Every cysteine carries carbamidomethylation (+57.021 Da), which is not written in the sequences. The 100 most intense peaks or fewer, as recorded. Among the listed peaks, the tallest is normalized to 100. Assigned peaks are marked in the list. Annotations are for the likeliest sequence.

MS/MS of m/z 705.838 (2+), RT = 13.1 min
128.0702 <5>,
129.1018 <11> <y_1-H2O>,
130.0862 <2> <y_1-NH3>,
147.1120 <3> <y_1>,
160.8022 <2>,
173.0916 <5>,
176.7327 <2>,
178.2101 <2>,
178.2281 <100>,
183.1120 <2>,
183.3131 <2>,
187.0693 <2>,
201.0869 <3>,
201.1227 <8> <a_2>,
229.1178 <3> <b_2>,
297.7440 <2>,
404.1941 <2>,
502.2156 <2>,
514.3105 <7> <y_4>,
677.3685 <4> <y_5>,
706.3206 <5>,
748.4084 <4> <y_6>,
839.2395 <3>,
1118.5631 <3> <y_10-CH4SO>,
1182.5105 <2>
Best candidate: EVGETM[Oxidation]AYPNRK [very likely, 90%]
PTMs: oxidation on M6 | Molecular formula: C59H95N17O21S | Calculated monoisotopic mass: 1409.6609 Da | Explained intensity: 24% | Backbone bonds with an ion: 5 of 11 | Source protein: Histone deacetylase complex subunit SAP18 (At2g45640, O64644) | Taxon: Arabidopsis thaliana | Residues the ladder does not order: E1-V2, G3-M6, P9-R11

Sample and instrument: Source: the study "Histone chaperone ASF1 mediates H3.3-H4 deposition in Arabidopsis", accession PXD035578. The analysed material came from Arabidopsis thaliana. The sample: strain: Col-0; method: IP-MS, 140 min gradient, Orbitrap. Proteins were subjected to digestion with trypsin. Ions fragmented via HCD.